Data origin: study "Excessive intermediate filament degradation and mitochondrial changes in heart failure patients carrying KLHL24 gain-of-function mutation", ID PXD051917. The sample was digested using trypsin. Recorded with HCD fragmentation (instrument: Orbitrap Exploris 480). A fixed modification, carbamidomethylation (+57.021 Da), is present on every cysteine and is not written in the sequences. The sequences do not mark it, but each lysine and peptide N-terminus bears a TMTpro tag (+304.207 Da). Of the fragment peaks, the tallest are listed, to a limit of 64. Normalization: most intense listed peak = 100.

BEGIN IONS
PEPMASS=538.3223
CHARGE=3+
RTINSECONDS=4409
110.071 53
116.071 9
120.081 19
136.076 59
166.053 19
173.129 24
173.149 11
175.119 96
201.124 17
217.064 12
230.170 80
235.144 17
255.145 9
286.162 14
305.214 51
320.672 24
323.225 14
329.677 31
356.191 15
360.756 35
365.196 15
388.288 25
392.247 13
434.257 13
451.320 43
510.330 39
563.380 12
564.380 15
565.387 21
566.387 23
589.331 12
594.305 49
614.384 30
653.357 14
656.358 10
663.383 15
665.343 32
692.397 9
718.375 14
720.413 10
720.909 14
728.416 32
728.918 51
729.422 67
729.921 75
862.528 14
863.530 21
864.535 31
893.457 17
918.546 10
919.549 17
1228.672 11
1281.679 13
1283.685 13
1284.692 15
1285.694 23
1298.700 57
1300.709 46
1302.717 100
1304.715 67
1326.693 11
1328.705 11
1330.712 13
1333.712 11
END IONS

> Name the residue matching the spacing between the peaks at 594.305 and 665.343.
Taking the difference yields 71.038, in agreement with alanine (A), residue mass 71.037.

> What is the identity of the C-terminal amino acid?
Arginine [R].

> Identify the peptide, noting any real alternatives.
{"SSDALDKIR": "confident, 99%"}

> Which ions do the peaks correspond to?
y(1) +R (175.119), y(3)^2 +KI (360.756), y(6)^2 +ALD (510.330), b(1) +S (392.247), b(3) +SD (594.305), b(4) +A (665.343), b(6) +LD (893.457), b(7)^2 +K (663.383), intact tag (305.214)

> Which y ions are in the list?
y1, y3 and y6.

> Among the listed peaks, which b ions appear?
b1, b3, b4, b6 and b7.